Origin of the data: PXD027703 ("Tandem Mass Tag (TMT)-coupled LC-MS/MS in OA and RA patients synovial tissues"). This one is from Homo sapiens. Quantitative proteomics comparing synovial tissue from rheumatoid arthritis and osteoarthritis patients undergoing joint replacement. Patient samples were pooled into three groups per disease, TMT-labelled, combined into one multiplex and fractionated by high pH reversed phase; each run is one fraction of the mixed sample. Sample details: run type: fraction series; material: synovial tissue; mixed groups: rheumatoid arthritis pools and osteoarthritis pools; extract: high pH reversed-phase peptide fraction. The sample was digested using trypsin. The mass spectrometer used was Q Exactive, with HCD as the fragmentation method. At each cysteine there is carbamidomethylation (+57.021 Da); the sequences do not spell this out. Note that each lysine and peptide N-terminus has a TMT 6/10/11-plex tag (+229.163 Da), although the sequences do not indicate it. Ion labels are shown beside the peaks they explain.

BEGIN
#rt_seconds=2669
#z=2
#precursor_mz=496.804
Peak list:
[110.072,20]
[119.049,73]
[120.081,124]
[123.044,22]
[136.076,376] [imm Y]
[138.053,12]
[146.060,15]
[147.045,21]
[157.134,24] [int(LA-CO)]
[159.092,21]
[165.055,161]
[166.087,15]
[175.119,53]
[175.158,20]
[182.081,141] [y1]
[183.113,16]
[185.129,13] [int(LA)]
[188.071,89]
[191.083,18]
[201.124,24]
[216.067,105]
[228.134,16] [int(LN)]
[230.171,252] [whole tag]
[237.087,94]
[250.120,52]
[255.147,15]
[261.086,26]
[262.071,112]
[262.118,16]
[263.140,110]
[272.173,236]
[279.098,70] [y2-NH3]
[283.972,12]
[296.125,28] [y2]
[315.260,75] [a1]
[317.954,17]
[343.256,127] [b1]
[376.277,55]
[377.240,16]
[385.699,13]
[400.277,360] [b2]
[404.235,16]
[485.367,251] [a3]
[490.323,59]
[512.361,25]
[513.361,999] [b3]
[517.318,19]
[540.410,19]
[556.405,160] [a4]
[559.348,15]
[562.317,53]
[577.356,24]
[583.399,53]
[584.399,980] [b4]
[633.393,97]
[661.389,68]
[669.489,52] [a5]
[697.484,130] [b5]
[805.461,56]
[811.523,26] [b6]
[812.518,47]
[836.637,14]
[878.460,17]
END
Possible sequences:
1. LGLALNY [almost certain, 98%]
Cleavages seen: 6 of 6 | Source protein: 14-3-3 protein gamma (YWHAG, P61981) | Taxon: Homo sapiens